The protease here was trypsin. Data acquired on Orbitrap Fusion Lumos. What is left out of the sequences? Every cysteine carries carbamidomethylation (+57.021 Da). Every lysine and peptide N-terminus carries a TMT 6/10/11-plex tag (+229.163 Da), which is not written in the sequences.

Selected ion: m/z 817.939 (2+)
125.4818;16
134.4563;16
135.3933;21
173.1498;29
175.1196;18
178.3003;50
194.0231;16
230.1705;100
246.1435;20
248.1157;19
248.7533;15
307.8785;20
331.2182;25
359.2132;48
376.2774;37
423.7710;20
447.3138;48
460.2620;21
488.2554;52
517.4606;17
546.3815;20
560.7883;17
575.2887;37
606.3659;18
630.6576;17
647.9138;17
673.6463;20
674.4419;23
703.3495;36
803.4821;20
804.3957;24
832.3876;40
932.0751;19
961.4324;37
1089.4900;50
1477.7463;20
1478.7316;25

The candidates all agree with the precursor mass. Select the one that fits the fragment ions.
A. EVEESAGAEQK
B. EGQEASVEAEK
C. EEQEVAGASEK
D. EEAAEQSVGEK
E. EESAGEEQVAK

E

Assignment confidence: high, 99%
Peak labels: {"whole tag": 230.1705, "a1+": 331.2182, "b1+": 359.2132, "y1+": 376.2774, "y2+": 447.3138, "a2+": 460.2620, "b2+": 488.2554, "y3+": 546.3815, "b3+": 575.2887, "y4+": 674.4419, "b5+": 703.3495, "y5+": 803.4821, "a6+": 804.3957, "b6+": 832.3876, "b7+": 961.4324, "b8+": 1089.4900}